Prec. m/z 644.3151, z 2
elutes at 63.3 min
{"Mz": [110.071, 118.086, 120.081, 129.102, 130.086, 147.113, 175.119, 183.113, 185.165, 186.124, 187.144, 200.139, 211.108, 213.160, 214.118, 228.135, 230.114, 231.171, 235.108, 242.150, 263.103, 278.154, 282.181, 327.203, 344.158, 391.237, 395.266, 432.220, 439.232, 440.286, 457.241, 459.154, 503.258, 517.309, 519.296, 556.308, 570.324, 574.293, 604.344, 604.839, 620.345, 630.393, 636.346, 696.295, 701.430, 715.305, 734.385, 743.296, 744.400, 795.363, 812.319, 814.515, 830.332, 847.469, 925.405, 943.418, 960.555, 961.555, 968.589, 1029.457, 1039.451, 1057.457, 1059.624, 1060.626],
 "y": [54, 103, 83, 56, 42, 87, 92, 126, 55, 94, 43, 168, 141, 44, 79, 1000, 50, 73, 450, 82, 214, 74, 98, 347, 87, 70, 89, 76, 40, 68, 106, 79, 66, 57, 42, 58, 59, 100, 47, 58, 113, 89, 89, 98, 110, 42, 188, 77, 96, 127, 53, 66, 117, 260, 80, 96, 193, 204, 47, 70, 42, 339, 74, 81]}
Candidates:
* DFVEDHSINIV, firm
Modified residues: none | Formula: C57H86N14O20 | Monoisotopic mass: 1286.6143 Da | Precursor mass error: +1.1 ppm | Share of listed intensity explained: 32% | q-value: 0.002 | Peptide ends: one end was not made by the enzyme | Stretches of unproven order: D1-F2, V3-H6
Interpreted peaks: 235.11 a2, 327.20 y3-H2O, 1057.46 b9, 263.10 b2, 830.33 b7, 118.09 y1, 943.42 b8, 344.16 b3-H2O, 120.08 imm(F), 925.41 b8-H2O, 743.30 b6, 231.17 y2, 1029.46 a9, 440.29 y4-H2O, 110.07 imm(H), 812.32 b7-H2O, 213.16 y2-H2O, 715.31 a6, 1039.45 b9-H2O

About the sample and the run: The analysed material came from Dehalobacter restrictus. enzyme=trypsin. MS instrument: Orbitrap Exploris 480 | fragmentation: HCD.